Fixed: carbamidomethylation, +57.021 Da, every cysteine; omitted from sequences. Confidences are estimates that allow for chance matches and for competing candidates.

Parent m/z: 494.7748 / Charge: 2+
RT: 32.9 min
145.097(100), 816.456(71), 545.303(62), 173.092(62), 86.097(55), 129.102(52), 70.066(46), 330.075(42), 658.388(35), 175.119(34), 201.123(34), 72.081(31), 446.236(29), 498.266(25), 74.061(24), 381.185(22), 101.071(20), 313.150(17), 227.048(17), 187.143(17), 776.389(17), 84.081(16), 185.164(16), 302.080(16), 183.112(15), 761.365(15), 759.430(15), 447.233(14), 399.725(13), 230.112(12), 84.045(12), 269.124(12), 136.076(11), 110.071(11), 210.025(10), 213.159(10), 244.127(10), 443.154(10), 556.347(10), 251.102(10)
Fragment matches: 175.12 (y1), 446.24 (y4), 545.30 (y5), 658.39 (y6), 759.43 (y7), 816.46 (y8), 173.09 (b2), 230.11 (b3), 399.73 (y8-H2O(2+)), 313.15 (b4-H2O), 74.06 (a1), 145.10 (a2), 185.16 (int(IV-CO)), 213.16 (int(IV)), 72.08 (immonium V), 84.05 (immonium E-H2O), 86.10 (immonium L/I)
Peptide candidates:
#1 TAGTIVAAER - 99%
Explained intensity: 57%
Bond coverage: 6 of 9
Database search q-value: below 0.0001
Protein: Lipoprotein (RAM_41010, A0A9R0P5K0)
Protein positions: 149-158
Species: Amycolatopsis mediterranei
Precursor neutral mass: 987.535 Da

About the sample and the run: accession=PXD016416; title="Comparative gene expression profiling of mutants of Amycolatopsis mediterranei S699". Species of origin: Amycolatopsis mediterranei S699. Sample conditions: material: cells. Proteins were digested with trypsin. Data were collected on Q Exactive.